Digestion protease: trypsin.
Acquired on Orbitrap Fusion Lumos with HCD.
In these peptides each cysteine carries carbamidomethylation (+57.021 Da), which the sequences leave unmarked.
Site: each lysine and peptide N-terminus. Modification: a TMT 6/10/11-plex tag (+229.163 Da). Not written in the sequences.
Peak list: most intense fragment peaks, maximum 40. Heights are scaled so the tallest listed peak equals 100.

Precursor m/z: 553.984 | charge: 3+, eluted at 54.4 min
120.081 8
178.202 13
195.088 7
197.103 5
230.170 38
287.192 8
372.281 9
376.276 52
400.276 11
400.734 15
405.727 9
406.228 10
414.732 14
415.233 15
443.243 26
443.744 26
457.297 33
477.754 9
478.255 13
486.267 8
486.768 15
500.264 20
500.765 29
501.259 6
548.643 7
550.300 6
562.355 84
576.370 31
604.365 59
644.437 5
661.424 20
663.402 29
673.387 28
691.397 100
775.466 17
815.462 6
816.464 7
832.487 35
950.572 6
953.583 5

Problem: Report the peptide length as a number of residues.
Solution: 11 residues long.

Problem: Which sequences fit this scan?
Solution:
1. GIGFSHGNVWK 99%

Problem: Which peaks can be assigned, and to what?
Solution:
120.081 imm(F)
195.088 internal HG
230.170 whole tag
287.192 b1
372.281 a2
376.276 y1
400.276 b2
405.727 b6-H2O(2+)
414.732 b6(2+)
415.233 b6(2+) 13C
443.243 b7(2+)
443.744 b7(2+) 13C
457.297 b3
500.264 b8(2+)
562.355 y2
576.370 a4
604.365 b4
661.424 y3
663.402 a5
673.387 b5-H2O
691.397 b5
775.466 y4
815.462 y5-NH3
816.464 y5-NH3 13C
832.487 y5